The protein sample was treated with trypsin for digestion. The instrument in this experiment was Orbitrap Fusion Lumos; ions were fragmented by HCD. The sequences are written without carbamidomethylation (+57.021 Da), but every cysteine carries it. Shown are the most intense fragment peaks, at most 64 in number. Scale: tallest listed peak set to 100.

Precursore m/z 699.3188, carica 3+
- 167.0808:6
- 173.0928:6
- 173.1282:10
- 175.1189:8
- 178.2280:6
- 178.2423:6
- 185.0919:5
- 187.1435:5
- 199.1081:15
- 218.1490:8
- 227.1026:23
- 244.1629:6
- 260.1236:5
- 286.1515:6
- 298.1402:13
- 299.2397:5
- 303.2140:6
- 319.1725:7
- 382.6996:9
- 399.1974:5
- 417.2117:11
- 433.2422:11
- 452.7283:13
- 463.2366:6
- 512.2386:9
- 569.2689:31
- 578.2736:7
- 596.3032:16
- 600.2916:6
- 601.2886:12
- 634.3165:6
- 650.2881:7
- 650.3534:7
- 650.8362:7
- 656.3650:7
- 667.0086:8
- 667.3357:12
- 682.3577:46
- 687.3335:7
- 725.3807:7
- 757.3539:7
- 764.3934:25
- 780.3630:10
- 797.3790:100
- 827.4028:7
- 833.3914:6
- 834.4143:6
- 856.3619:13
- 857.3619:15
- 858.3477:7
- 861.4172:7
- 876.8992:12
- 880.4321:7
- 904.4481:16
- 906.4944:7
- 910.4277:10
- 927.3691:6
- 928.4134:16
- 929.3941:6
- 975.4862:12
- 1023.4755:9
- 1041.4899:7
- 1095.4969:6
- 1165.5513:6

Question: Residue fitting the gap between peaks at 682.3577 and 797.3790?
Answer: The gap is 115.0213, which matches aspartate (D), residue mass 115.0269.

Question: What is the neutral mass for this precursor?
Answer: 2094.935 Da. Working: subtract the proton mass 1.00728 from the m/z, then multiply by 3.

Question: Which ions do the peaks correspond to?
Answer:
ion	m/z
internal EP-CO	199.1081
y2	218.1490
internal EP	227.1026
b2	286.1515
internal EPA	298.1402
y7^2	382.6996
b7^2	399.1974
y8-H3PO4^2	417.2117
y4	433.2422
y9-H3PO4^2	452.7283
b9^2	512.2386
b5	569.2689
y5	596.3032
y12-H3PO4^2	601.2886
y12^2	650.2881
y6	667.3357
b6	682.3577
y7	764.3934
b7-NH3	780.3630
b7	797.3790
y16^2	857.3619
y9-H3PO4	904.4481
y10-H3PO4	975.4862
b9	1023.4755
b11	1165.5513

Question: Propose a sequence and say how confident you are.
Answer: REPADLDPEAAS[Phospho]PAYSQAK - secure, 99%

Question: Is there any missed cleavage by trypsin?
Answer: 1, on the C-terminal side of R1.

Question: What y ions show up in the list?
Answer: y2, y4, y5, y6, y7, y12 and y16.